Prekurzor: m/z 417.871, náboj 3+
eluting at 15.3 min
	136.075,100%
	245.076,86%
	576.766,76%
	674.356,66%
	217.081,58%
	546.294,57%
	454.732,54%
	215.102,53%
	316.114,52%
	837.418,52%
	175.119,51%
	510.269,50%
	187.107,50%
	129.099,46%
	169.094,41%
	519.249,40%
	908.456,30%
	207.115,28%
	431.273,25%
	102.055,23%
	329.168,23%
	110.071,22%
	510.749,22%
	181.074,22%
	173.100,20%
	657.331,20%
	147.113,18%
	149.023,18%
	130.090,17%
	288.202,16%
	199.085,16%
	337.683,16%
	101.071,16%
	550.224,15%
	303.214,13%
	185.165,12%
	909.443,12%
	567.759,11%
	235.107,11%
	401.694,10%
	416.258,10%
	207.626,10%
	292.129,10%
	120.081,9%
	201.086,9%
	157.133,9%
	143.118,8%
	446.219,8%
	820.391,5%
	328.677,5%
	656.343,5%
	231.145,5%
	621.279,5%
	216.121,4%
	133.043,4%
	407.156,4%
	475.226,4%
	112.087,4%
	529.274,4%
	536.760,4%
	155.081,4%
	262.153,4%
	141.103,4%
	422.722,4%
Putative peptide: VDEAYQDQKR
Estimated probability: 99%
Molecular formula: C52H82N16O20 | Explained intensity: 69% | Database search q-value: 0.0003 | Precursor neutral mass: 1250.591 Da | Residues whose order the peaks leave open: none
Annotation:
| m/z | ion |
|---|---|
| 101.071 | imm Q |
| 102.055 | imm E |
| 112.087 | imm R-NH3 |
| 136.075 | imm Y |
| 175.119 | y1 |
| 187.107 | a2 |
| 201.086 | int(EA) |
| 207.626 | y3-NH3++ |
| 215.102 | b2 |
| 217.081 | int(DE-CO) |
| 235.107 | int(AY) |
| 245.076 | int(DE) |
| 292.129 | int(YQ) |
| 303.214 | y2 |
| 316.114 | int(DEA) |
| 328.677 | y5-H2O++ |
| 329.168 | y5-NH3++ |
| 337.683 | y5++ |
| 407.156 | int(YQD) |
| 431.273 | y3 |
| 446.219 | y7-NH3++ |
| 454.732 | y7++ |
| 519.249 | y8++ |
| 529.274 | y4-NH3 |
| 546.294 | y4 |
| 567.759 | y9-H2O++ |
| 576.766 | y9++ |
| 656.343 | y5-H2O |
| 657.331 | y5-NH3 |
| 674.356 | y5 |
| 820.391 | y6-NH3 |
| 837.418 | y6 |
| 908.456 | y7 |

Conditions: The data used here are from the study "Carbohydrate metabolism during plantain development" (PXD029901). The sample derives from Musa AAB Group. Fruit pulp proteomes of two plantain banana cultivars were followed from bunch emergence to maturity to study starch and sugar synthesis and breakdown. Five plants per cultivar were sampled repeatedly, one fruit per plant, at successive weeks after bunch emergence (6 to 12 weeks analysed by proteomics), combined with metabolite quantification and flux modelling. Sample details: material: fruit pulp; extract: phenol extraction, ammonium acetate precipitation, tryptic digest. The proteins were cleaved with trypsin. Note that the instrument was Q Exactive.